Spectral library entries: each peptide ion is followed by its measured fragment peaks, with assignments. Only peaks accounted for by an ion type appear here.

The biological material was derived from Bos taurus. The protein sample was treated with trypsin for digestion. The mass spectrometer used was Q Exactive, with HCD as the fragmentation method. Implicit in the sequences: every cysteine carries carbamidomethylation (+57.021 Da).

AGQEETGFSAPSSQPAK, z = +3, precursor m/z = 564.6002
147.113	23	y(1)
201.124	7	y(2)-NH3
315.203	20	y(3)
357.693	71	y(7)++
386.168	5	b(4)
400.182	8	int(PSSQ)
530.294	11	y(5)
617.331	23	y(6)
655.265	6	b(7)-H2O
673.282	9	b(7)
714.378	100	y(7)
785.424	6	y(8)
820.349	6	b(8)
889.370	13	b(9)-H2O
Estimated confidence: very strong, 99%

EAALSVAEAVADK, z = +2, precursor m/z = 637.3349
143.082	4	int(AA)
147.113	19	y(1)
157.133	9	int(AL-CO)
173.092	18	a(2)
173.129	8	int(LS-CO)
183.077	11	b(2)-H2O
183.114	8	int(LS-H2O)
185.129	8	int(AL)
187.108	9	int(SV)
201.088	25	b(2)
201.123	12	int(LS)
254.114	12	b(3)-H2O
262.139	5	y(2)
272.124	37	b(3)
333.176	15	y(3)
357.213	6	a(4)
367.199	11	b(4)-H2O
385.209	6	b(4)
432.243	8	y(4)
454.230	7	b(5)-H2O
503.280	11	y(5)
632.325	15	y(6)
703.363	55	y(7)
802.428	37	y(8)
872.435	4	y(9)-NH3
889.464	100	y(9)
1002.553	18	y(10)
1073.579	15	y(11)
Estimated confidence: very strong, 99%

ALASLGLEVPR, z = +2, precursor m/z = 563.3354
157.134	56	a(2)
175.119	27	y(1)
185.129	62	b(2)
272.174	15	y(2)
325.190	23	b(4)-H2O
371.238	23	y(3)
500.278	20	y(4)
613.367	23	y(5)
670.388	100	y(6)
783.471	25	y(7)
870.495	49	y(8)
941.537	67	y(9)
Estimated confidence: very strong, 99%

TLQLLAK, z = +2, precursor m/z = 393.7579
147.113	87	y(1)
187.144	100	a(2)
197.128	6	b(2)-H2O
200.139	6	y(2)-H2O
201.123	11	y(2)-NH3
215.139	23	b(2)
218.150	10	y(2)
331.233	12	y(3)
355.234	10	int(LQL)
426.270	6	int(QLLA)
444.321	9	y(4)
555.352	28	y(5)-NH3
572.375	44	y(5)
685.458	8	y(6)
Estimated confidence: very strong, 99%